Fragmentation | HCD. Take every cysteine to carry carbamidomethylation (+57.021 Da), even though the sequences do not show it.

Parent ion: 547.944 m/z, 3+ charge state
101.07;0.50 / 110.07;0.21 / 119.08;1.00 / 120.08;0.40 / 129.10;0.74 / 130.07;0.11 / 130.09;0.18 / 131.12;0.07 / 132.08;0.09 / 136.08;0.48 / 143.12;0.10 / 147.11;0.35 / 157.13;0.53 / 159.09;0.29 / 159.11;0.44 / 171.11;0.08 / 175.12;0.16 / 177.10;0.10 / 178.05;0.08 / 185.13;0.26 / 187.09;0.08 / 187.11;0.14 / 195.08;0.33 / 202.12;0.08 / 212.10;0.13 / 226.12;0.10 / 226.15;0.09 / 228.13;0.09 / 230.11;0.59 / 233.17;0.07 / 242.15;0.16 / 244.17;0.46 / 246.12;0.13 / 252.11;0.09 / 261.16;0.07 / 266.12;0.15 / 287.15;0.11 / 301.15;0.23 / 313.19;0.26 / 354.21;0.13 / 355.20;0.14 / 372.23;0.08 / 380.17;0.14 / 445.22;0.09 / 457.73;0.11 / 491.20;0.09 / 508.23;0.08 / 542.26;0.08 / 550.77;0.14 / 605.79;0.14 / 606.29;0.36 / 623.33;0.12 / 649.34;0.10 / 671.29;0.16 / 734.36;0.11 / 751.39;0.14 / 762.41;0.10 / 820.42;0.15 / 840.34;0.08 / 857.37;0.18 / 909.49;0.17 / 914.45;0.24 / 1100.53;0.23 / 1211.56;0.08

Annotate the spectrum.
y1 +K = 147.11, y2 +P = 244.17, y3 +Q = 372.23, y5 +NH = 623.33, y6 +Q = 751.39, y7 +Y = 914.45, y7++ = 457.73, y8 +W = 1100.53, y8++ = 550.77, b2 +TQ = 230.11, b3 +A = 301.15, y1-H2O = 129.10, y1-NH3 = 130.09, y2-H2O = 226.15, y3-H2O = 354.21, y3-NH3 = 355.20, y6-NH3 = 734.36, y8-NH3++ = 542.26, y9-NH3 = 1211.56, b2-H2O = 212.10, a2 = 202.12, internal QAI = 313.19, internal QNH = 380.17, internal QNHQ = 508.23, imm. Q = 101.07, imm. H = 110.07, imm. Y = 136.08, imm. W = 159.09

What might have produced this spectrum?
TQAIQWYQNHQPK
Confidence in the match: 99%